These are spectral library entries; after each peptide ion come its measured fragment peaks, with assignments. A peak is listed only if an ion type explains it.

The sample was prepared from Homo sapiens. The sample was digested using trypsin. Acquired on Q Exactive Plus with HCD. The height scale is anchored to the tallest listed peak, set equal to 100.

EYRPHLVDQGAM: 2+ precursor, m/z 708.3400
101.071 23 imm(Q)
104.053 31 imm(M)
110.071 15 imm(H)
129.066 11 GA internal
136.075 18 imm(Y)
150.058 61 y1
158.092 13 QG-28 internal
186.087 50 QG internal
221.094 7 y2
244.092 29 DQ internal
301.113 30 DQG internal
372.151 19 DQGA internal
388.165 11 y4-18
398.708 45 b6^2+
406.174 7 y4
448.243 17 b7^2+
449.212 36 b3
496.750 27 b8-18^2+
505.755 67 b8^2+
569.787 34 b9^2+
589.291 26 b10-18^2+
589.785 18 b10-17^2+
598.295 100 b10^2+
625.303 7 b11-17^2+
633.813 18 b11^2+
683.326 67 b5
768.419 23 a6
796.409 38 b6
867.481 26 a7
895.477 49 b7
1010.501 52 b8
How sure: confident

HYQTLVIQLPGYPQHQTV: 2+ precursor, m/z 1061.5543
110.072 64 imm(H)
266.123 17 QH internal
273.133 21 a2
301.128 53 b2
411.177 17 b3-18
429.189 9 b3
484.250 18 y4
530.232 11 b4
643.317 21 b5
709.360 59 y6
714.391 13 a6
742.387 48 b6
855.476 15 b7
983.528 38 b8
1026.504 100 y9
1096.603 20 b9
1139.583 15 y10
1380.726 15 y12
How sure: confident

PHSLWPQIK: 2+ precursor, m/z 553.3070
101.071 5 imm(Q)
110.072 45 imm(H)
129.102 17 y1-18
130.086 12 y1-17
147.113 21 y1
159.092 8 imm(W)
201.123 4 SL internal
207.124 19 a2
225.099 9 HS internal
226.118 29 PQ internal
235.119 100 b2
260.197 16 y2
322.150 5 b3
338.182 3 HSL internal
339.204 10 PQI internal
359.688 3 b6^2+
371.227 4 y3-17
387.203 3 SLW internal
417.224 4 b4-18
435.235 5 b4
485.308 62 y4
495.780 18 y8-18^2+
504.785 28 y8^2+
524.262 7 HSLW internal
544.307 8 prec-18^2+
593.320 6 a5
603.301 5 b5-18
621.313 14 b5
671.387 12 y5
784.471 6 y6
828.417 4 b7-18
846.430 7 b7
871.502 41 y7
1008.566 4 y8
How sure: probable